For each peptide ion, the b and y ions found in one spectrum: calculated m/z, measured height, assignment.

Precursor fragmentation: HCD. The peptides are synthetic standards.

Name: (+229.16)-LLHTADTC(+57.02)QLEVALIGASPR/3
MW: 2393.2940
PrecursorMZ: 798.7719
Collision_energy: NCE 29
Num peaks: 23
175.119 15 y1
272.172 18 y2
297.202 23 b3^2
343.254 32 b1
347.726 27 b4^2
359.204 11 y3
383.245 16 b5^2
430.241 9 y4
440.758 75 b6^2
456.338 46 b2
487.262 64 y5
491.282 35 b7^2
571.297 32 b8^2
593.397 37 b3
600.346 52 y6
635.327 100 b9^2
691.869 37 b10^2
694.445 19 b4
713.430 50 y7
756.390 51 b11^2
765.482 16 b5
784.468 92 y8
805.924 10 b12^2

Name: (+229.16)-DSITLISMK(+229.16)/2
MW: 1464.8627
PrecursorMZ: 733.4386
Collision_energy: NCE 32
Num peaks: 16
345.197 42 b1
376.276 41 y1
432.229 33 b2
507.316 21 y2
545.313 43 b3
594.348 100 y3
646.361 47 b4
707.432 69 y4
759.445 76 b5
820.516 40 y5
872.529 85 b6
921.564 83 y6
959.561 33 b7
1034.648 21 y7
1090.602 9 b8
1121.680 47 y8

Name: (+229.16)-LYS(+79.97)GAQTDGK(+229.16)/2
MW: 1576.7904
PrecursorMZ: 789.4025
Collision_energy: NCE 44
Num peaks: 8
343.254 85 b1
376.276 36 y1
433.297 100 y2
506.318 23 b2
548.324 14 y3
649.372 13 y4
777.430 7 y5
905.489 3 y7

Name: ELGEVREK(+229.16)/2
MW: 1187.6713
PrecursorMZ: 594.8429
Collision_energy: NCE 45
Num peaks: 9
243.134 25 b2
300.155 36 b3
376.276 100 y1
380.748 39 y4^2
429.198 19 b4
505.318 75 y2
530.322 12 y7^2
684.367 20 b6
813.410 22 b7

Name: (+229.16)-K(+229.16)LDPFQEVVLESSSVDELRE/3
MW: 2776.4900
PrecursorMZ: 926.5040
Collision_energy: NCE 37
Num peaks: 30
294.218 3 b1^2
304.162 1 y2
350.760 2 b2^2
408.273 100 b3^2
417.246 12 y3
456.800 4 b4^2
530.334 10 b5^2
546.288 16 y4
587.428 5 b1
594.363 27 b6^2
658.884 71 b7^2
661.315 3 y5
700.512 2 b2
708.419 29 b8^2
757.953 11 b9^2
760.384 2 y6
814.495 3 b10^2
815.539 20 b3
847.416 3 y7
879.016 1 b11^2
934.448 5 y8
1021.480 15 y9
1059.660 3 b5
1150.522 10 y10
1187.719 1 b6
1263.606 12 y11
1316.761 2 b7
1362.675 9 y12
1461.743 3 y13
1590.786 1 y14

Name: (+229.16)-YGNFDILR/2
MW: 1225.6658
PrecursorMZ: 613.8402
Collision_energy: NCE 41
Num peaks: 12
175.119 59 y1
288.203 8 y2
393.234 11 b1
401.287 55 y3
450.255 6 b2
516.314 3 y4
564.298 27 b3
663.382 3 y5
711.366 10 b4
826.393 100 b5
834.447 13 y7
939.477 10 b6

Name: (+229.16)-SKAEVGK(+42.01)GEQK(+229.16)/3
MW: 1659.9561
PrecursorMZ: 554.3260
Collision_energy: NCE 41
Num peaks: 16
223.152 5 b2^2
252.671 3 y2^2
258.671 3 b3^2
376.276 79 y1
430.756 4 y5^2
445.297 43 b2
504.334 66 y2
516.334 33 b3
633.377 25 y3
645.377 75 b4
690.398 100 y4
744.445 16 b5
801.467 19 b6
860.504 6 y5
917.525 19 y6
971.572 6 b7

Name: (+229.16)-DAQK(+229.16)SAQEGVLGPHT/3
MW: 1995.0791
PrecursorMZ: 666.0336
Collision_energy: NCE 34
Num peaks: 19
257.124 27 y2
345.197 15 b1
354.177 22 y3
411.199 24 y4
416.234 4 b2
451.279 14 b4^2
494.795 11 b5^2
524.283 10 y5
530.314 19 b6^2
544.293 4 b3
594.343 24 b7^2
658.864 27 b8^2
680.373 2 y7
687.375 100 b9^2
736.909 67 b10^2
793.451 25 b11^2
821.962 42 b12^2
826.452 2 y14^2
870.488 1 b13^2

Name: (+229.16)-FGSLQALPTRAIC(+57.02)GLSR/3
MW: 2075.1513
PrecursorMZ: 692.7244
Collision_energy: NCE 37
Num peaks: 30
175.119 74 y1
262.151 10 y2
375.235 4 y3
377.239 17 b1
432.257 16 y4
434.260 14 b2
466.758 3 y8^2
521.292 77 b3
565.809 13 y10^2
592.287 17 y5
622.351 8 y11^2
634.376 75 b4
650.882 8 b10^2
657.869 5 y12^2
686.401 6 b11^2
705.371 17 y6
721.898 4 y13^2
742.943 4 b12^2
762.435 100 b5
776.408 31 y7
778.440 8 y14^2
821.956 4 y15^2
822.958 10 b13^2
833.472 86 b6
850.467 29 y16^2
851.469 29 b14^2
908.011 8 b15^2
946.556 34 b7
951.527 22 b16^2
1130.610 5 y10

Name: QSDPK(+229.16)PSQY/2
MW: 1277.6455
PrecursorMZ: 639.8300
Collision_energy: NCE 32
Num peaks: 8
182.081 12 y1
216.098 19 b2
494.225 95 y4
549.293 21 b8^2
785.435 50 b5
948.535 100 y6
969.520 14 b7
1063.562 27 y7

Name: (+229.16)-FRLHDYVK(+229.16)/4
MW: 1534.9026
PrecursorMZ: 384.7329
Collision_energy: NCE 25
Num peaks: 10
238.176 1 y2^2
261.832 2 b4^3
300.175 21 b5^3
354.529 3 b6^3
376.276 78 y1
392.245 9 b4^2
449.758 100 b5^2
475.344 19 y2
531.290 53 b6^2
638.407 2 y3

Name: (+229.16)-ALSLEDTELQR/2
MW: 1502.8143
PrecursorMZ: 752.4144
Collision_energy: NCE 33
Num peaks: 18
175.119 38 y1
301.207 50 b1
303.178 6 y2
414.291 33 b2
416.262 29 y3
501.323 23 b3
614.407 18 b4
646.352 100 y5
761.379 13 y6
858.477 78 b6
890.421 9 y7
959.525 10 b7
1003.505 13 y8
1088.567 35 b8
1090.537 31 y9
1201.651 16 b9
1203.622 25 y10
1329.710 14 b10

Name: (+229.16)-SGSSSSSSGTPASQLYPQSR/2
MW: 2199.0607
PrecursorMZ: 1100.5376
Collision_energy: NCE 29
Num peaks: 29
175.119 20 y1
262.151 8 y2
317.202 20 b1
374.224 9 b2
461.256 14 b3
487.262 100 y4
548.288 17 b4
635.320 15 b5
650.326 36 y5
722.352 15 b6
763.410 15 y6
809.384 20 b7
891.468 12 y7
896.416 16 b8
953.437 16 b9
978.500 28 y8
1054.485 85 b10
1146.590 74 y10
1222.575 17 b12
1247.638 9 y11
1304.659 22 y12
1309.607 21 b13
1391.691 15 y13
1437.666 20 b14
1478.723 16 y14
1550.750 34 b15
1565.755 14 y15
1652.787 13 y16
1713.813 56 b16

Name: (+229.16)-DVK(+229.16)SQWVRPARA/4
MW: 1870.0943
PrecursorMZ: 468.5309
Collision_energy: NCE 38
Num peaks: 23
207.627 7 y4^2
246.156 5 y2
285.677 1 y5^2
317.193 7 y3
335.211 4 y6^2
345.197 36 b1
401.265 45 b3^2
414.246 75 y4
428.251 3 y7^2
444.266 17 b2
444.781 45 b4^2
476.619 4 y10^3
486.626 17 b8^3
492.280 2 y8^2
508.811 100 b5^2
509.642 25 y11^3
518.977 4 b9^3
535.796 7 y9^2
542.656 24 b10^3
570.347 2 y5
601.850 21 b6^2
651.385 9 b7^2
813.480 2 b10^2